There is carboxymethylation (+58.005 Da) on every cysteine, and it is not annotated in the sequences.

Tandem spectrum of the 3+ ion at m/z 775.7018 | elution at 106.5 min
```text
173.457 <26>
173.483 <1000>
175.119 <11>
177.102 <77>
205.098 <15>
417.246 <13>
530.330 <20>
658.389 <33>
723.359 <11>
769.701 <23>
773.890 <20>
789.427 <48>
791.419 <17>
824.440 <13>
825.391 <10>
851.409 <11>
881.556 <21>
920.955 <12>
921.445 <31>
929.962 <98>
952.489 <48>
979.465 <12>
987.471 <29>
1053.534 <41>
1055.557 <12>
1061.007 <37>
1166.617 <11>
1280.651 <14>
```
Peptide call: GFFDPNTHENLTYMQLLER
Estimated probability: 99%
Alternative assignments: none
Modifications: none
Molecular formula: C104H153N27O32S
Calculated monoisotopic mass: 2324.0896 Da
Precursor error: -2.6 ppm
Share of listed intensity explained: 34%
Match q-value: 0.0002
Observed mass: 2324.084 Da
Fragment ions:
mz,ion
175.119,y1
177.102,a2
205.098,b2
417.246,y3
530.330,y4
658.389,y5
769.701,precursor-H2O 3+
773.890,y12 2+
789.427,y6
920.955,y15-H2O 2+
921.445,y15-NH3 2+
929.962,y15 2+
952.489,y7
987.471,y16 2+
1053.534,y8
1061.007,y17 2+
1166.617,y9
1280.651,y10

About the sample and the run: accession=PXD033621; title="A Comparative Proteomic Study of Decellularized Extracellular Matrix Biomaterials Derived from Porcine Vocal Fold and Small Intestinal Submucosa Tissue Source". The origin of the sample is Sus scrofa. Conditions of this sample: material: vocal fold; treatment: decellularized. The proteins underwent trypsin digestion. Acquisition instrument: Orbitrap Fusion.